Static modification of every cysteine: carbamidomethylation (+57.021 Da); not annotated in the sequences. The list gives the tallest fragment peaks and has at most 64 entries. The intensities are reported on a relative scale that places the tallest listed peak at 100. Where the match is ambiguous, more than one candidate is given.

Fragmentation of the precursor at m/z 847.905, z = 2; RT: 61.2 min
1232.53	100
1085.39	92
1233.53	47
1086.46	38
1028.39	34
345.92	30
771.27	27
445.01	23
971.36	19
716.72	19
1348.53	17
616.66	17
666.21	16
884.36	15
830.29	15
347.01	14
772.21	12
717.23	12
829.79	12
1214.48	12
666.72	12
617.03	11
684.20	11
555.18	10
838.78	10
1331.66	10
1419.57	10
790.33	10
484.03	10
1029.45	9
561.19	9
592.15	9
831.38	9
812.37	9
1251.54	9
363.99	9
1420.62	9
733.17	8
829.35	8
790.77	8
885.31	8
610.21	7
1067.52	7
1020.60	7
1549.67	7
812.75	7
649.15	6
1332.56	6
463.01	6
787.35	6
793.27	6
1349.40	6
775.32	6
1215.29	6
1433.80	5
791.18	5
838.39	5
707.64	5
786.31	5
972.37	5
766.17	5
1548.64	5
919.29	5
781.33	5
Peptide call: DFTVFGGSLSEAHAEK 99%
Mods: none; Elemental formula: C75H111N19O26; Theoretical neutral mass: 1693.7948 Da; Bonds covered: 15 of 15; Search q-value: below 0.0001; Residues whose order the peaks leave open: none
Identified fragments: 345.92 b3-18; 363.99 b3; 445.01 b4-18; 463.01 b4; 484.03 y4; 555.18 y5; 592.15 b5-18; 610.21 b5; 616.66 y12(2+); 649.15 b6-18; 666.72 y13(2+); 684.20 y6; 716.72 y14(2+); 771.27 y7; 772.21 y7 isotope; 781.33 y15-18(2+); 790.33 y15(2+); 793.27 b8-18; 838.78 precursor-18(2+); 884.36 y8; 885.31 y8 isotope; 971.36 y9; 972.37 y9 isotope; 1028.39 y10; 1029.45 y10 isotope; 1067.52 y11-18; 1085.39 y11; 1086.46 y11 isotope; 1214.48 y12-18; 1215.29 y12-18 isotope; 1232.53 y12; 1233.53 y12 isotope; 1331.66 y13; 1332.56 y13 isotope; 1348.53 b13; 1349.40 b13 isotope; 1419.57 b14; 1420.62 b14 isotope; 1548.64 b15

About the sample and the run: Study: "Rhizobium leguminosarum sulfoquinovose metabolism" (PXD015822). Organism(s): Rhizobium cf. leguminosarum. Sample details: material: whole cell lysate; treatment: sulfoquinovose. Protease used: trypsin. The instrument was LTQ Orbitrap Elite, and the fragmentation method was CID. Fragment tolerance: 0.5 m/z.